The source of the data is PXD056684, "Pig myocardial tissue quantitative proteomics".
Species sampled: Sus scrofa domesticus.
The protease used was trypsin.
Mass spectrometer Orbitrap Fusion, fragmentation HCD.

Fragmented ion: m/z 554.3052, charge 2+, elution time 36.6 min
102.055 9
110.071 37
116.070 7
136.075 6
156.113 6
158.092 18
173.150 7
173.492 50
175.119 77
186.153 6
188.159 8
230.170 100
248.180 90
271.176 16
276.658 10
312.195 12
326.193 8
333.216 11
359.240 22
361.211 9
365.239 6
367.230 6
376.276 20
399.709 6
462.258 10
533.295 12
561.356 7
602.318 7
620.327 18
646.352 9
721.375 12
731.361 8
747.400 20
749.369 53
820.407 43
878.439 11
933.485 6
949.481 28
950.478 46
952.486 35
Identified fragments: 175.119 = y1; 359.240 = y3; 646.352 = y6; 747.400 = y7; 361.211 = b1; 462.258 = b2; 533.295 = b3; 620.327 = b4; 749.369 = b5; 820.407 = b6; 933.485 = b7; 158.092 = y1-NH3; 271.176 = y2-NH3; 602.318 = b4-H2O; 731.361 = b5-H2O; 333.216 = a1; 721.375 = a5; 102.055 = imm(E); 230.170 = cleaved tag
Potential peptides:
* [+229.1629]-MTASEALR | 0.99
Formula: C43[13C]4H83N12[15N]O15S | Theoretical neutral mass: 1106.5957 Da | Explained intensity: 53% | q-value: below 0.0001 | Precursor neutral mass: 1106.596 Da